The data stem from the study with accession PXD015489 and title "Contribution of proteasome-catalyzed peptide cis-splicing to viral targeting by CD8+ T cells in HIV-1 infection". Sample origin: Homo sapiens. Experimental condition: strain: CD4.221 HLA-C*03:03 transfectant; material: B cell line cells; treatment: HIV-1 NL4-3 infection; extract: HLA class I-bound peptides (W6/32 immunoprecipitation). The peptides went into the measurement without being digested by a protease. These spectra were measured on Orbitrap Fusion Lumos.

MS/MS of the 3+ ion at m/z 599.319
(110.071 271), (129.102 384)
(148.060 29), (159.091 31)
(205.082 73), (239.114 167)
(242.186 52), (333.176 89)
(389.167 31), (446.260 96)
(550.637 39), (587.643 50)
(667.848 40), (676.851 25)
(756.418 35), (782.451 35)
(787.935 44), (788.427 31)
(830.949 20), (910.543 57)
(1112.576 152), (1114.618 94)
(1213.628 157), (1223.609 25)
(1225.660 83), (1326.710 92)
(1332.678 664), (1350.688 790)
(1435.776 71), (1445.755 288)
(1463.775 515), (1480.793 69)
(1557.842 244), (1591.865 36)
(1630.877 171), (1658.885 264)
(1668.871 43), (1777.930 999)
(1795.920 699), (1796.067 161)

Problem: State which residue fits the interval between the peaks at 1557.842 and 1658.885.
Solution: Observed difference: 101.043. Matching residue: threonine (T). Residue mass: 101.048.

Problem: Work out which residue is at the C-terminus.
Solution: It is glutamate (E).

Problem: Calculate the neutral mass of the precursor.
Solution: 1794.935 Da; that is (m/z − 1.00728) times 3.

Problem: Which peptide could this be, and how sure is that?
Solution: HTGSWIGLRNLDLKGE
How sure: firm

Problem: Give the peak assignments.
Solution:
- 1350.69: b12
- 1332.68: b12-H2O
- 1463.78: b13
- 1445.76: b13-H2O
- 110.07: Imm-H
- 1658.89: y15
- 1557.84: y14
- 1630.88: b15-H2O
- 239.11: b2
- 446.26: y4
- 1114.62: y10
- 333.18: y3
- 205.08: y2
- 1435.78: a13
- 242.19: internal LK
- 1591.87: b14
- 159.09: Imm-W
- 148.06: y1

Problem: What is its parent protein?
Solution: Low affinity immunoglobulin epsilon Fc receptor (FCER2, P06734), residues 216 to 231.